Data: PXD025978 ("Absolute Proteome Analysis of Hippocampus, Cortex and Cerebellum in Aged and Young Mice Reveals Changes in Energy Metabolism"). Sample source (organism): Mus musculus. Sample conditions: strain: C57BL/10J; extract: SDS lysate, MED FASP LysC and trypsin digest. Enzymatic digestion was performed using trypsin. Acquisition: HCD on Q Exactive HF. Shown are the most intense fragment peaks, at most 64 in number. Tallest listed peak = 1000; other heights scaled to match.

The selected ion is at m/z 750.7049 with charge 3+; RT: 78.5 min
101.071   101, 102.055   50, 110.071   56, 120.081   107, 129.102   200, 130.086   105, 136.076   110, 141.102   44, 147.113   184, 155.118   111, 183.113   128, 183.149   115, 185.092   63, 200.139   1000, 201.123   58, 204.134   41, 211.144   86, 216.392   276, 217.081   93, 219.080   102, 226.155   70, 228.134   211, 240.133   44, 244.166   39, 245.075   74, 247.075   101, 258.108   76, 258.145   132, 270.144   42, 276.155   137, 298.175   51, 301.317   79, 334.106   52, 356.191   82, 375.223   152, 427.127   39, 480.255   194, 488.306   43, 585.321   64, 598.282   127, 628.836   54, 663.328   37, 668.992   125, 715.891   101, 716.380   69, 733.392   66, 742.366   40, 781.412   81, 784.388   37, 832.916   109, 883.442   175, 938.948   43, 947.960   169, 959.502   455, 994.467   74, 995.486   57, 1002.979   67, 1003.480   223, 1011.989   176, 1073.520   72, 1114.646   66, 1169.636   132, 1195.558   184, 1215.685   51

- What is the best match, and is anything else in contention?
  NIQETCMSQTGWNRIIVEK (near certain, 99%)

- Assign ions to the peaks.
  147.113: y1; 276.155: y2; 375.223: y3; 488.306: y4; 1114.646: y9; 1215.685: y10; 715.891: y12 2+; 781.412: y13 2+; 832.916: y14 2+; 883.442: y15 2+; 947.960: y16 2+; 1011.989: y17 2+; 228.134: b2; 356.191: b3; 129.102: y1-H2O; 130.086: y1-NH3; 258.145: y2-H2O; 938.948: y16-H2O 2+; 1002.979: y17-H2O 2+; 1003.480: y17-NH3 2+; 200.139: a2; 219.080: int MS; 258.108: int QE; 334.106: int ETC; 101.071: immonium Q; 102.055: immonium E

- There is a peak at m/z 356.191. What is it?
  Identity of m/z 356.191: b3 - the first 3 residues (NIQ), charge 1+.

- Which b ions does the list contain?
  b2 and b3.

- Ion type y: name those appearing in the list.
  y1, y2, y3, y4, y9, y10, y12, y13, y14, y15, y16 and y17.